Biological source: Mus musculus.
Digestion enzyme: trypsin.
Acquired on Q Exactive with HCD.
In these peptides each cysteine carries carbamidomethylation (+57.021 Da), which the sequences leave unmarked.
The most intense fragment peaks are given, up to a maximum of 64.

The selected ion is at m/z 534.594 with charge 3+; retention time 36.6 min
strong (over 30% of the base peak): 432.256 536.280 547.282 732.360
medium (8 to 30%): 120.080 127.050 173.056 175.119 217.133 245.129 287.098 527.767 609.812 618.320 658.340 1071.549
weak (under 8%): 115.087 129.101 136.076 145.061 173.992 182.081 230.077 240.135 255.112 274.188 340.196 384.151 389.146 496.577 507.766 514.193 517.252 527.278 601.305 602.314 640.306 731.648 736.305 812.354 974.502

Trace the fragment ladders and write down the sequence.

A precursor at m/z 534.594 with charge 3+ means a neutral mass of 1600.760 Da.

From the C-terminus, the y series, with water plus one proton (19.018) as its origin:
y1 175.119: +156.101 = R
y2 274.188: +99.069 = V
y4 432.256: +158.068 = a gap that may be A + S, or G + T (this step gives no order)
y5 547.282: +115.026 = D
y6 618.320: +71.038 = A
y7 732.360: +114.040 = N
y 974.502: +242.142 = a gap that may be E + L/I, or K + N (this step gives no order)
y 1071.549: +97.047 = P
Delta (MH+ - last y): 530.22 = an unread stretch

The b ions, taken from the N-terminus, build up from a proton (1.007):
b2 173.056: +172.049 = a gap that may be D + G (this step gives no order)
b3 287.098: +114.042 = N
b4 384.151: +97.053 = P

From b 384.151, y 1071.549 and the neutral mass: 147.07 = F

So far the sequence reads [172.049 Da]NPFP[242.142 Da]NAD[158.068 Da]VR, with masses in place of the unread parts.

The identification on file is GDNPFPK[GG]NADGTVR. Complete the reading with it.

- GD: calculated 172.048, observed 172.049
- K[GG]: calculated 242.138, observed 242.142
- GT: calculated 158.069, observed 158.068
Its calculated mass is 1600.759 Da, and the precursor gives 1600.760.

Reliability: 99%
Fragment matches: {"y9^2+": 536.28, "y4": 432.26, "y5": 547.28, "y7": 732.36, "internal-PF-CO": 217.13, "y11^2+": 658.34, "y9": 1071.55, "b2": 173.06, "y1": 175.12, "y9-NH3^2+": 527.77, "y6": 618.32, "y10^2+": 609.81, "internal-PF": 245.13, "b3": 287.10, "imm. F": 120.08, "y8": 974.50, "internal-PK[GG]NAD": 640.31, "internal-PK[GG]": 340.20, "a2": 145.06, "b4": 384.15, "b5-NH3": 514.19, "y2": 274.19, "y9-H2O^2+": 527.28, "internal-FPK[GG]N": 601.31, "internal-DN": 230.08}